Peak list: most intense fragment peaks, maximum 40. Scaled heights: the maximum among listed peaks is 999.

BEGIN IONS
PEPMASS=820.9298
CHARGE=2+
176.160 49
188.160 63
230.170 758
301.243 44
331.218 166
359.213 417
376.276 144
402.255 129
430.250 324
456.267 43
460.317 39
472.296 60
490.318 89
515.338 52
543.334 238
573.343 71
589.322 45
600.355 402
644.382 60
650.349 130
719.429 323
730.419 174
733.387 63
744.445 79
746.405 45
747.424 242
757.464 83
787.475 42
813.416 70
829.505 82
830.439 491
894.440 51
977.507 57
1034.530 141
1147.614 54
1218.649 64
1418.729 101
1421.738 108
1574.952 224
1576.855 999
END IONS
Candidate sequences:
* [TMT6plex]-EALGFPM[Oxidation]C[Carbamidomethyl]NK[TMT6plex] [0.99]
Modified residues: a TMT 6/10/11-plex tag on the N-terminus, oxidation on M7, carbamidomethylation on C8 and a TMT 6/10/11-plex tag on K10; Elemental formula: C66[13C]8H119N15[15N]2O20S2; Calculated monoisotopic mass: 1639.8468 Da; Precursor error: -1.1 ppm; Bond coverage: 8 of 9
Labelled peaks:
* 230.17 = cleaved tag
* 331.22 = a1
* 359.21 = b1
* 376.28 = y1
* 402.26 = a2
* 430.25 = b2
* 490.32 = y2
* 515.34 = a3
* 543.33 = b3
* 600.36 = b4
* 650.35 = y3
* 719.43 = a5
* 733.39 = y4-64
* 747.42 = b5
* 830.44 = y5-64
* 894.44 = y5
* 977.51 = y6-64
* 1034.53 = y7-64
* 1147.61 = y8-64
* 1218.65 = y9-64

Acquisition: For digestion, trypsin was used. The instrument in this experiment was Orbitrap Fusion Lumos.